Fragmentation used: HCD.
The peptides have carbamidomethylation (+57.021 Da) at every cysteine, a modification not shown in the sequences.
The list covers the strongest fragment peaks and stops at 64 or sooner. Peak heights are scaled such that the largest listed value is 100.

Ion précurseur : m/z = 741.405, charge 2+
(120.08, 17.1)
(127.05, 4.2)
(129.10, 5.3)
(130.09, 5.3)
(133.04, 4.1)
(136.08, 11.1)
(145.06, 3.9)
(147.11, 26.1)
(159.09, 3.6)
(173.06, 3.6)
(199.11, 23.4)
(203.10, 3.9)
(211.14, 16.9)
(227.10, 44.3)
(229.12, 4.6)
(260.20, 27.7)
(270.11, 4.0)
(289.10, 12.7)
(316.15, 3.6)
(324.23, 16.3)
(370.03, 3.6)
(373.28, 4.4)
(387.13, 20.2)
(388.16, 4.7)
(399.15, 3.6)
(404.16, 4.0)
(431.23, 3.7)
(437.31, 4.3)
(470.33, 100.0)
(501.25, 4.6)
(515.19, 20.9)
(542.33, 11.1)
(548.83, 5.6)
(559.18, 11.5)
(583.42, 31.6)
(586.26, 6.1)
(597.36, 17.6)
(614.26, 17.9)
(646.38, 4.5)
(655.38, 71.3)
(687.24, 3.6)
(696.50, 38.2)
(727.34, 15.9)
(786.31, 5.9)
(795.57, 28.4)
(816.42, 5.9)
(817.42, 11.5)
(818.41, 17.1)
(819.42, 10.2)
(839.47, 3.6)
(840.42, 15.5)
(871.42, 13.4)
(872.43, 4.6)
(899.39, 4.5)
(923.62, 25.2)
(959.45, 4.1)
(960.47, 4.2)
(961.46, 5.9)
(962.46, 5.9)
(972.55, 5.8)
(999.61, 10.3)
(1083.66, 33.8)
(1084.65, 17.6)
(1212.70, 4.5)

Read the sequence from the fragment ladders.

The precursor has m/z 741.405 and charge 2+, which gives a neutral mass of 1480.795 Da.

y ladder, starting at 19.018 for water plus a proton, read from the C-terminus:
y1 147.11: +128.09 = K
y2 260.20: +113.09 = L/I
y3 373.28: +113.08 = L/I
y4 470.33: +97.05 = P
y5 583.42: +113.09 = L/I
y6 696.50: +113.08 = L/I
y7 795.57: +99.07 = V
y8 923.62: +128.05 = Q
y9 1083.66: +160.04 = C(+57.02)
y10 1212.70: +129.04 = E
Step from the final y ion to the whole peptide (MH+): 269.10 = residues left unassigned

We read the b series from the N-terminus, starting from a proton (1.007):
b2 173.06: +172.05 = a gap, perhaps D + G
b3 270.11: +97.05 = P
b4 399.15: +129.04 = E
b5 559.18: +160.03 = C(+57.02)
b6 687.24: +128.06 = Q
b7 786.31: +99.07 = V
b8 899.39: +113.08 = L/I

Partial sequence: (172.05 Da)PECQVLLPLLK. Read L as L or I.

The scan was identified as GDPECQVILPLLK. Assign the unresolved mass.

172.05 = GD (calculated 172.048)
Calculated mass 1480.796 Da; observed 1480.795 Da.

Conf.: high
Matched peaks: y4 at 470.33 | y11++ at 655.38 | internal PE at 227.10 | y6 at 696.50 | y9 at 1083.66 | y5 at 583.42 | y7 at 795.57 | y2 at 260.20 | y1 at 147.11 | y8 at 923.62 | internal PE-CO at 199.11 | internal PECQ at 515.19 | internal PEC at 387.13 | internal PECQV at 614.26 | internal LP at 211.14 | internal ILP at 324.23 | internal PECQVI at 727.34 | internal CQ at 289.10 | b5 at 559.18 | y9++ at 542.33 | b7 at 786.31 | y1-H2O at 129.10 | y1-NH3 at 130.09 | internal CQV at 388.16 | internal CQVI at 501.25 | y11-H2O++ at 646.38 | b8 at 899.39 | y10 at 1212.70 | y3 at 373.28 | internal ILPL at 437.31 | imm C(cam) at 133.04 | b3 at 270.11 | a2 at 145.06 | b2 at 173.06 | b6 at 687.24 | b4 at 399.15